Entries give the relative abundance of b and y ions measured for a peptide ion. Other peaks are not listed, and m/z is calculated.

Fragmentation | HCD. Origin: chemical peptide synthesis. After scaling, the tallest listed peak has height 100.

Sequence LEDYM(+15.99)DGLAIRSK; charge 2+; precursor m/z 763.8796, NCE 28
1293.614 : 4.9 b11
1284.625 : 29.5 y11
1169.598 : 16.4 y10
1024.429 : 3.3 b9
1006.535 : 34.4 y9
859.500 : 57.4 y8
783.287 : 24.6 b6
744.473 : 100.0 y7
707.338 : 37.7 y12^2
687.451 : 9.8 y6
668.260 : 3.3 b5
642.816 : 88.5 y11^2
585.303 : 52.4 y10^2
574.367 : 57.4 y5
521.224 : 8.2 b4
503.771 : 9.8 y9^2
503.330 : 31.2 y4
390.246 : 44.3 y3
358.161 : 50.8 b3
243.134 : 41.0 b2
234.145 : 9.8 y2
147.113 : 4.9 y1

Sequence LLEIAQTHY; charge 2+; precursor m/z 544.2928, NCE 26
974.494 : 13.0 y8
861.410 : 100.0 y7
732.367 : 39.0 y6
619.283 : 39.0 y5
548.246 : 9.0 y4
540.339 : 2.0 b5
487.751 : 4.0 y8^2
469.302 : 4.0 b4
431.209 : 4.0 y7^2
420.188 : 7.0 y3
356.218 : 30.0 b3
319.140 : 7.0 y2
310.145 : 2.0 y5^2
227.175 : 49.0 b2
182.081 : 16.0 y1

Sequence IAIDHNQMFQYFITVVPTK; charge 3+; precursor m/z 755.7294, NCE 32
1508.699 : 3.0 b12
1361.631 : 7.0 b11
1342.741 : 1.0 y11
1198.567 : 20.0 b10
1195.672 : 5.0 y10
1070.509 : 17.0 b9
1067.614 : 16.0 y9
923.440 : 33.0 b8
904.550 : 21.0 y8
792.400 : 24.0 b7
757.482 : 32.0 y7
681.319 : 11.0 b11^2
664.341 : 6.0 b6
644.398 : 39.0 y6
599.787 : 11.0 b10^2
550.298 : 3.0 b5
543.350 : 10.0 y5
535.758 : 5.0 b9^2
462.224 : 4.0 b8^2
444.282 : 25.0 y4
396.704 : 10.0 b7^2
345.213 : 100.0 y3
248.160 : 8.0 y2
185.128 : 9.0 b2
147.113 : 8.0 y1

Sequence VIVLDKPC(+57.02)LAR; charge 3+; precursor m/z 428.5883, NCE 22
859.445 : 3.0 y7
616.324 : 9.0 y5
592.845 : 8.0 y10^2
536.303 : 100.0 y9^2
486.768 : 21.0 y8^2
430.226 : 7.0 y7^2
372.713 : 3.0 y6^2
312.228 : 2.0 b3
213.160 : 17.0 b2

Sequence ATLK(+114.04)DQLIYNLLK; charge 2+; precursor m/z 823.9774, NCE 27
1500.842 : 6.0 b12
1474.863 : 3.0 y11
1387.758 : 9.0 b11
1361.779 : 25.0 y10
1274.674 : 5.0 b10
1160.631 : 9.0 b9
1119.641 : 100.0 y9
1004.614 : 31.0 y8
997.568 : 28.0 b8
884.484 : 16.0 b7
876.555 : 29.0 y7
788.459 : 17.0 y12^2
771.400 : 10.0 b6
763.471 : 42.0 y6
737.935 : 83.0 y11^2
694.383 : 8.0 b11^2
681.393 : 63.0 y10^2
650.387 : 65.0 y5
643.341 : 13.0 b5
637.841 : 5.0 b10^2
528.314 : 31.0 b4
487.324 : 21.0 y4
373.281 : 11.0 y3
260.197 : 22.0 y2
173.092 : 7.0 b2
147.113 : 17.0 y1

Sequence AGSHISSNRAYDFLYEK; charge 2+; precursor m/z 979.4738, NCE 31
1811.835 : 7.0 b16
1682.792 : 13.0 b15
1605.791 : 14.0 y13
1519.729 : 39.0 b14
1492.707 : 51.0 y12
1406.645 : 27.0 b13
1405.675 : 7.0 y11
1318.643 : 6.0 y10
1259.576 : 74.0 b12
1144.549 : 9.0 b11
1048.499 : 4.0 y8
981.486 : 7.0 b10
943.955 : 6.0 y16^2
915.444 : 22.0 y15^2
910.449 : 11.0 b9
906.421 : 24.0 b16^2
871.928 : 14.0 y14^2
841.900 : 22.0 b15^2
814.398 : 11.0 y6
760.368 : 61.0 b14^2
754.348 : 6.0 b8
746.857 : 6.0 y12^2
703.826 : 100.0 b13^2
699.371 : 29.0 y5
630.292 : 87.0 b12^2
572.778 : 6.0 b11^2
553.273 : 9.0 b6
552.303 : 18.0 y4
466.241 : 36.0 b5
439.219 : 45.0 y3
353.157 : 44.0 b4
276.155 : 27.0 y2
147.113 : 25.0 y1

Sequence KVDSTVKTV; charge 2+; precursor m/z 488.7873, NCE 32
848.472 : 29.0 y8
758.441 : 63.2 b7
749.404 : 57.9 y7
634.377 : 18.4 y6
630.346 : 65.8 b6
531.277 : 18.4 b5
446.297 : 5.3 y4
430.248 : 39.5 b8^2
347.229 : 44.8 y3
343.198 : 26.3 b3
228.171 : 29.0 b2
219.134 : 100.0 y2
118.086 : 23.7 y1

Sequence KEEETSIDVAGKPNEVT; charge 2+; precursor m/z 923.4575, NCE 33
1330.685 : 8.3 y13
1287.643 : 23.8 b12
1229.637 : 10.7 y12
1159.548 : 16.7 b11
1142.605 : 9.5 y11
1102.526 : 35.7 b10
1031.489 : 41.7 b9
1029.521 : 29.8 y10
932.421 : 67.9 b8
863.928 : 17.9 b16^2
817.394 : 36.9 b7
815.426 : 38.1 y8
814.394 : 20.2 b15^2
749.873 : 6.0 b14^2
744.389 : 35.7 y7
704.310 : 21.4 b6
692.851 : 6.0 b13^2
687.367 : 19.0 y6
617.278 : 23.8 b5
580.278 : 7.1 b11^2
559.272 : 100.0 y5
516.230 : 21.4 b4
387.187 : 23.8 b3
348.177 : 2.4 y3
258.145 : 22.6 b2
219.134 : 6.0 y2
120.066 : 3.6 y1

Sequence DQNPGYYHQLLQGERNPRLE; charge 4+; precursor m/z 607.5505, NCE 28
987.003 : 4.4 y16^2
958.492 : 2.2 y15^2
876.961 : 5.6 y14^2
795.429 : 7.8 y13^2
728.703 : 36.7 y18^3
726.900 : 8.9 y12^2
723.019 : 11.1 b18^3
690.689 : 100.0 y17^3
662.870 : 2.2 y11^2
658.338 : 15.6 y16^3
639.331 : 5.6 y15^3
606.328 : 3.3 y10^2
584.976 : 8.9 y14^3
549.786 : 2.2 y9^2
530.622 : 2.2 y13^3
358.136 : 5.6 b3
261.145 : 2.2 y2
244.093 : 24.4 b2
148.060 : 11.1 y1

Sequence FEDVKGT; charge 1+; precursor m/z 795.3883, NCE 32
676.330 : 10.0 b6
648.320 : 3.0 y6
619.309 : 3.0 b5
519.277 : 4.0 y5
491.214 : 12.0 b4
404.250 : 10.0 y4
392.145 : 100.0 b3
305.182 : 41.0 y3
277.118 : 22.0 b2

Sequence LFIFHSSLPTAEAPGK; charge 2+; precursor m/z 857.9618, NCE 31
1454.764 : 2.0 y14
1414.737 : 14.0 b13
1343.699 : 9.0 b12
1341.680 : 8.0 y13
1214.657 : 5.0 b11
1194.611 : 19.0 y12
1143.620 : 2.0 b10
1057.552 : 31.0 y11
970.520 : 12.0 y10
945.519 : 20.0 b8
883.488 : 6.0 y9
832.435 : 9.0 b7
801.420 : 3.0 y15^2
770.404 : 29.0 y8
745.403 : 12.0 b6
727.886 : 5.0 y14^2
673.352 : 2.0 y7
671.344 : 7.0 y13^2
658.371 : 10.0 b5
597.809 : 13.0 y12^2
572.304 : 9.0 y6
521.312 : 2.0 b4
501.267 : 3.0 y5
374.244 : 15.0 b3
372.224 : 26.0 y4
301.187 : 100.0 y3
261.160 : 44.0 b2
204.134 : 15.0 y2
147.113 : 9.0 y1

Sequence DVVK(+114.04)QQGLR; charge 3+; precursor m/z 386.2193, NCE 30
843.480 : 19.0 y6
601.342 : 100.0 y5
556.309 : 1.0 b4
473.283 : 68.0 y4
471.778 : 29.0 y7^2
422.243 : 35.0 y6^2
345.224 : 72.0 y3
314.171 : 5.0 b3
288.203 : 8.0 y2
278.658 : 1.0 b4^2
215.103 : 53.0 b2
175.119 : 33.0 y1